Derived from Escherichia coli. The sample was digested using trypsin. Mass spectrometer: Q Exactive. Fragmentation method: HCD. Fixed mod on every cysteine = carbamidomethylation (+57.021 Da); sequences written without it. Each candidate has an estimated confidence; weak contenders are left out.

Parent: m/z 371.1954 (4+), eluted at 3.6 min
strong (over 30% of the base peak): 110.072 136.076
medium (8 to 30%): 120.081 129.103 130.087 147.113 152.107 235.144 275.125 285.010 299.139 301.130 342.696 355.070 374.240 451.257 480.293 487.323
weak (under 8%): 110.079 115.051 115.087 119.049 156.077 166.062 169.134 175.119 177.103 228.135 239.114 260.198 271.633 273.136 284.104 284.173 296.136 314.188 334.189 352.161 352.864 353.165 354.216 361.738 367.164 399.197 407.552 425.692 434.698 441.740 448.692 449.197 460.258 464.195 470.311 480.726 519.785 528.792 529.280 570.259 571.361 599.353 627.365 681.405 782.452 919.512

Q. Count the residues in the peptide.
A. The peptide is 13 residues long.

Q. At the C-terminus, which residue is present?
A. K, lysine.

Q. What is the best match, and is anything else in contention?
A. VYYHHTGHIGGIK
ID confidence: 0.99

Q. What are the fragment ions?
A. 110.072 (immonium H), 115.051 (int. GG), 129.103 (y1-H2O), 130.087 (y1-NH3), 136.076 (immonium Y), 147.113 (y1), 228.135 (int. IGG), 235.144 (a2), 239.114 (int. HT), 260.198 (y2), 273.136 (int. YH-CO), 275.125 (int. HH), 296.136 (int. HTG), 301.130 (int. YH), 352.864 (y10 3+), 374.240 (y4), 451.257 (y9-H2O 2+), 460.258 (y9 2+), 464.195 (int. YYH), 487.323 (y5), 519.785 (y10-H2O 2+), 528.792 (y10 2+), 681.405 (y7), 782.452 (y8), 919.512 (y9)

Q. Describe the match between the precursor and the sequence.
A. The expected m/z is 371.1967, making the error -3.4 ppm.